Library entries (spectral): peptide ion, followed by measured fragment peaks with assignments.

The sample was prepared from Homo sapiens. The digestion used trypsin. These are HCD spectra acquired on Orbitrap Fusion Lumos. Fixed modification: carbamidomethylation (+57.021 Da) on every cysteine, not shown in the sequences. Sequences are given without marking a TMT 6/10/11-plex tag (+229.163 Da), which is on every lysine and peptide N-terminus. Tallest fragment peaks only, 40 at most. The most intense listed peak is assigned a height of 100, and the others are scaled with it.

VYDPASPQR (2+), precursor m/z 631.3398
175.119;10 = y1
178.332;2
226.119;5 = int PQ
230.170;27 = intact tag
301.244;8 = a1
329.239;12 = b1
340.199;2
366.178;3
376.277;3
383.205;12 = y3-NH3
400.231;3 = y3
470.237;2 = y4-NH3
473.294;3
477.323;2
492.304;6 = b2
535.344;4
548.361;3
601.350;2
607.330;65 = b3
614.888;6
622.392;13
625.343;3
637.344;3 = y6-H2O
638.327;5 = y6-NH3
655.353;100 = y6
661.445;3
747.424;2 = a5
770.383;2 = y7
775.419;6 = b5
789.502;3
834.455;4 = a6
844.439;4 = b6-H2O
862.451;8 = b6
933.442;8 = y8
1032.525;2
1087.592;4
1088.658;3
1104.558;7
1105.572;7
1107.558;6
Match confidence: confident

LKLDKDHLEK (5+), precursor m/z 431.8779
110.071;23 = immonium H
120.081;4
136.076;3
175.119;5
178.318;3
178.338;3
215.139;3
230.170;21 = intact tag
253.093;4 = int DH
288.203;5
350.760;3 = b2(2+)
373.746;4
376.276;27 = y1
378.246;8
378.500;3
385.248;4
429.299;6 = b5(3+)
434.975;3
443.646;14
464.815;10 = b4(2+)
467.306;14
467.640;100 = b6(3+)
487.307;9 = y2-H2O
498.662;3
500.565;3
500.816;4
501.067;3
503.995;12
505.318;43 = y2
507.322;8
512.992;5
513.327;30 = b7(3+)
618.401;12 = y3
622.394;3
622.894;8
623.398;12
677.929;3
691.425;3
691.925;3
692.428;3
Match confidence: confident

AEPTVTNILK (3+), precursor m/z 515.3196
110.071;8
120.081;5
136.075;27
178.323;6
187.144;8
216.098;5 = int TN
230.170;31 = intact tag
249.098;6
267.109;11
291.675;5
301.208;5 = b1
320.135;7
338.146;18
343.254;6
376.276;100 = y1
405.733;4
414.292;19
430.251;17 = b2
433.221;7
451.230;12
475.345;23
489.360;46 = y2
532.366;76
546.306;7
564.315;14
584.329;4
602.444;7 = y3
610.342;15 = b4-H2O
628.351;24 = b4
635.352;24
645.448;13
697.431;6
699.426;7 = a5
716.482;5 = y4
727.418;11 = b5
798.412;7
810.462;6 = b6-H2O
828.469;5 = b6
881.452;7
942.509;9 = b7
Match confidence: confident